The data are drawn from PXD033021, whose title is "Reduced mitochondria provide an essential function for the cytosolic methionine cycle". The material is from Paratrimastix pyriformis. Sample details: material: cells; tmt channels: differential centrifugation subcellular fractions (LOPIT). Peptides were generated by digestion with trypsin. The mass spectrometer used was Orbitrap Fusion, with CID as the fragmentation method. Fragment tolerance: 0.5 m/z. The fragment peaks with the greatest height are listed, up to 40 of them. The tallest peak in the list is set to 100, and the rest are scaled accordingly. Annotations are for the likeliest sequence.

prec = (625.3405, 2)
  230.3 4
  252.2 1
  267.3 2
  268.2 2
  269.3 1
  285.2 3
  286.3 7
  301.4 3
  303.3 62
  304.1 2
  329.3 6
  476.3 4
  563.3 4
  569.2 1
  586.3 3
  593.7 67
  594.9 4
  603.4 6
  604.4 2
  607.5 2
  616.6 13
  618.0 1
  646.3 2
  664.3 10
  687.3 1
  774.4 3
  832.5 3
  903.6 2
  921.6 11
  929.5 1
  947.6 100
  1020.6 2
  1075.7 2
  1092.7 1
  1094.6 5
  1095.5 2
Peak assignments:
285.2,y2-H2O+
286.3,y2-NH3+
301.4,a1+
303.3,y2+
329.3,b1+
476.3,b2+
563.3,b3+
586.3,y5+
616.6,prec-H2O++
646.3,b4-H2O+
664.3,b4+
774.4,y7+
832.5,b6+
921.6,y8+
929.5,b7-H2O+
947.6,b7+
1075.7,b8+
Sequences that fit:
  (tmt)-VFSTPADQR | very strong, 99%
Molecular formula: C52[13C]4H89N14[15N]O17 | Calculated monoisotopic mass: 1248.6665 Da | Error: -0.1 ppm | Bond coverage: 7 of 8 | Protein: 26S proteasome non-ATPase regulatory subunit 13 A (PAPYR_327, A0ABQ8UW10) | Position in protein: 279-287 | Organism: Paratrimastix pyriformis | Precursor neutral mass: 1248.666 Da | Specificity: one end was not made by the enzyme | Order not fixed by the main ion series: P5-A6